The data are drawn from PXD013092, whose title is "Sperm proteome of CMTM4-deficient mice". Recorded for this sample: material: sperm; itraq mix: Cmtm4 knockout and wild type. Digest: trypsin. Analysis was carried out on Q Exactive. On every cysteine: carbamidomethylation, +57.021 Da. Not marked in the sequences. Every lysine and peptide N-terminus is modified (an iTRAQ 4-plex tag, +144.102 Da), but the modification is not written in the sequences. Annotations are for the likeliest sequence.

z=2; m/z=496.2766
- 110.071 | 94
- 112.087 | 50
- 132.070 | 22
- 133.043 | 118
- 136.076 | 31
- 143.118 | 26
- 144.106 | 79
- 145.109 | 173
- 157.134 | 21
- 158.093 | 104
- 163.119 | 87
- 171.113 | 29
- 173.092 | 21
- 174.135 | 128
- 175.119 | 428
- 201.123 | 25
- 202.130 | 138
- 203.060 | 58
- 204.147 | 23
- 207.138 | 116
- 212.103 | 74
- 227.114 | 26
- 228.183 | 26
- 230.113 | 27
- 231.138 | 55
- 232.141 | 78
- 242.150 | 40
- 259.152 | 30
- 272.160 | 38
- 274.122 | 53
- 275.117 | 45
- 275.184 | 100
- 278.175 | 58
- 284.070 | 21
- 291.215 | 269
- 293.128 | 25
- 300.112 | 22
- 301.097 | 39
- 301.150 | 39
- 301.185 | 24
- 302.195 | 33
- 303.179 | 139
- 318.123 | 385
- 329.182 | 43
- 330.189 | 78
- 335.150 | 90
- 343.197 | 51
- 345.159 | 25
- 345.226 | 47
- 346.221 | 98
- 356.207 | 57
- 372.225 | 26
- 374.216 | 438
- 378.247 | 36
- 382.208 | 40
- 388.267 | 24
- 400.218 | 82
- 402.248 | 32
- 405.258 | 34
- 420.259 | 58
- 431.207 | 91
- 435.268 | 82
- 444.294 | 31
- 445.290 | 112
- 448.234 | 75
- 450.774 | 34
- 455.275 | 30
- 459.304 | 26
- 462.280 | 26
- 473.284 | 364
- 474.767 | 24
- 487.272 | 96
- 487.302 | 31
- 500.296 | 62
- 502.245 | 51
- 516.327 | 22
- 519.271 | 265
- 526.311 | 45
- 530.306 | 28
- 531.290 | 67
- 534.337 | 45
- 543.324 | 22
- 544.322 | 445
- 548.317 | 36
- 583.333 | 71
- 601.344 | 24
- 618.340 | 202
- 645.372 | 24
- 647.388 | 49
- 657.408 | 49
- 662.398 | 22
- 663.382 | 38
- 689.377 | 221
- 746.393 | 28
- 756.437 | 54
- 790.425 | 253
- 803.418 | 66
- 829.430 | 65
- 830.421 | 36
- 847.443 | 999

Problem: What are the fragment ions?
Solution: 175.119 [y1] | 335.150 [y2] | 448.234 [y3] | 519.271 [y4] | 618.340 [y5] | 689.377 [y6] | 790.425 [y7] | 202.130 [b1] | 303.179 [b2] | 374.216 [b3] | 473.284 [b4] | 544.322 [b5] | 657.408 [b6] | 158.093 [y1-17] | 318.123 [y2-17] | 431.207 [y3-17] | 502.245 [y4-17] | 356.207 [b3-18] | 455.275 [b4-18] | 526.311 [b5-18] | 174.135 [a1] | 275.184 [a2] | 346.221 [a3] | 445.290 [a4] | 516.327 [a5] | 487.272 [precursor-18^2] | 143.118 [internal AV-28] | 171.113 [internal AV] | 173.092 [internal TA] | 242.150 [internal AVA] | 272.160 [internal TAV] | 274.122 [internal IC] | 343.197 [internal TAVA] | 345.159 [internal AIC] | 112.087 [imm. R-17] | 133.043 [imm. C(cam)] | 145.109 [tag ion]

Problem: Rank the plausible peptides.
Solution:
* GTAVAICR (confident)

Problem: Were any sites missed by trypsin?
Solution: No missed sites.